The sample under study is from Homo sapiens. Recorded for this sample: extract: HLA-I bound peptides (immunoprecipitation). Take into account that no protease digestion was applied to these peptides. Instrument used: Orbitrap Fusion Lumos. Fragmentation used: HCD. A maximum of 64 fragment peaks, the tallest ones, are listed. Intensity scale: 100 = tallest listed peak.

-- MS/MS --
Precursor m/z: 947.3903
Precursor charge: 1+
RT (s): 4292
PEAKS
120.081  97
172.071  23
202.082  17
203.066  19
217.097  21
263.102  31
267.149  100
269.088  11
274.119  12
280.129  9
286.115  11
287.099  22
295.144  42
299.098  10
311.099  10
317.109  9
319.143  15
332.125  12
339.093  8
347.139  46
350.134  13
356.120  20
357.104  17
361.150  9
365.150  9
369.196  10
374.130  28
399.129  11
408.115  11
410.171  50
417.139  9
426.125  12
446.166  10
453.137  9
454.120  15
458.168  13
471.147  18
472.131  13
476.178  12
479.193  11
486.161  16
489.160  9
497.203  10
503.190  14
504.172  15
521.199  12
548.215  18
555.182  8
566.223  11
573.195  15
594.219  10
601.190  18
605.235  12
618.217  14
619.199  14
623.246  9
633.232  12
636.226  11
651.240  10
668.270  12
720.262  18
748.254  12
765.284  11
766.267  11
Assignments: [(280.129, "y2 +NF"), (295.144, "b2 +FF"), (410.171, "b3 +D"), (497.203, "b4 +S"), (668.270, "b6 +NG"), (319.143, "y3-18"), (521.199, "y5-17"), (636.226, "y6-17"), (479.193, "b4-18"), (594.219, "b5-17"), (651.240, "b6-17"), (765.284, "b7-17"), (267.149, "a2"), (286.115, "int NGN"), (299.098, "int DSN-18"), (317.109, "int DSN"), (332.125, "int FDS-18"), (350.134, "int FDS"), (374.130, "int DSNG"), (120.081, "immonium F")]
Candidate peptides:
  FFDSNGNF	0.98
Molecular formula: C44H54N10O14
Monoisotopic mass: 946.3821 Da
Precursor error: +1.0 ppm
Explained intensity: 43%
Source protein: Neugrin (NGRN, Q9NPE2)
Residues: 280-287
Species: Homo sapiens
Neutral mass: 946.383 Da